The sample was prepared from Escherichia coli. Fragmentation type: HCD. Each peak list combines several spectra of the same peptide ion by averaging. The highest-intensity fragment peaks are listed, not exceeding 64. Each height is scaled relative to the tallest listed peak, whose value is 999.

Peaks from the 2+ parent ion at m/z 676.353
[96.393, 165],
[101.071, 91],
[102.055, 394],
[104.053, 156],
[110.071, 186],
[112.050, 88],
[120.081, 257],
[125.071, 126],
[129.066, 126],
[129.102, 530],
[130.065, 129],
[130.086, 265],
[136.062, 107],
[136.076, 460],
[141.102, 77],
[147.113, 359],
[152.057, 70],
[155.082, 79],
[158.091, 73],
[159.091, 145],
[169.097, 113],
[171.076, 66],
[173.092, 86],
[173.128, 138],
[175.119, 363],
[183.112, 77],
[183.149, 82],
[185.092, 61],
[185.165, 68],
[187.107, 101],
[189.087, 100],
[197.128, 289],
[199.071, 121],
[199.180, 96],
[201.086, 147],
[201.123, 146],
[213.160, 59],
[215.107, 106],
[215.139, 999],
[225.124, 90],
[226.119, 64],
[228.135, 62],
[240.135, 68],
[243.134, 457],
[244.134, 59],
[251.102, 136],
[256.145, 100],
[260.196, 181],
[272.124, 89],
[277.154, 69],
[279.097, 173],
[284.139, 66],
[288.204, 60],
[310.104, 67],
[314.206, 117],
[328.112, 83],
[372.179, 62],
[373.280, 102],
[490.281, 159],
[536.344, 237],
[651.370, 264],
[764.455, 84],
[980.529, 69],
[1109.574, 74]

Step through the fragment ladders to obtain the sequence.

Precursor m/z 676.353, charge 2+, neutral mass 1350.691 Da.

Take water plus a proton (19.018) as the start and read the y series from the C-terminus:
y1 147.113: +128.095 = K
y2 260.196: +113.083 = L/I
y3 373.280: +113.084 = L/I
y4 536.344: +163.064 = Y
y5 651.370: +115.026 = a mass that would fit D
y6 764.455: +113.085 = L/I
y8 980.529: +216.074 = a gap that may be C + L/I, or D + T, or E + S (this step gives no order)
y9 1109.574: +129.045 = E
MH+ exceeds the last y ion by 242.12, corresponding to a gap that may be E + L/I, or K + N (this step gives no order)

With a proton (1.007) as the starting point, the b ladder from the N-terminus reads:
b2 243.134: +242.127 = a gap that may be E + L/I, or K + N (this step gives no order)
b3 372.179: +129.045 = E

Reading, N- to C-terminus: [gap 242.127]E[gap 216.074]L[gap 115.026]YLLK (unresolved stretches are given as masses). L = Leu or Ile.

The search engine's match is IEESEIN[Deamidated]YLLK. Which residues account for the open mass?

IE accounts for the 242.127 gap (calc. 242.127).
SE accounts for the 216.074 gap (calc. 216.075).
N[Deamidated] accounts for the 115.026 gap (calc. 115.027).
The whole peptide comes to 1350.692 Da, against 1350.691 measured.

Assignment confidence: confident, 99%
Fragment assignments: 147.113 [y1], 260.196 [y2], 373.280 [y3], 536.344 [y4], 651.370 [y5], 764.455 [y6], 980.529 [y8], 1109.574 [y9], 243.134 [b2], 372.179 [b3], 129.102 [y1-H2O], 130.086 [y1-NH3], 225.124 [b2-H2O], 215.139 [a2], 102.055 [immonium E], 136.076 [immonium Y], 244.134 [b2 M+1]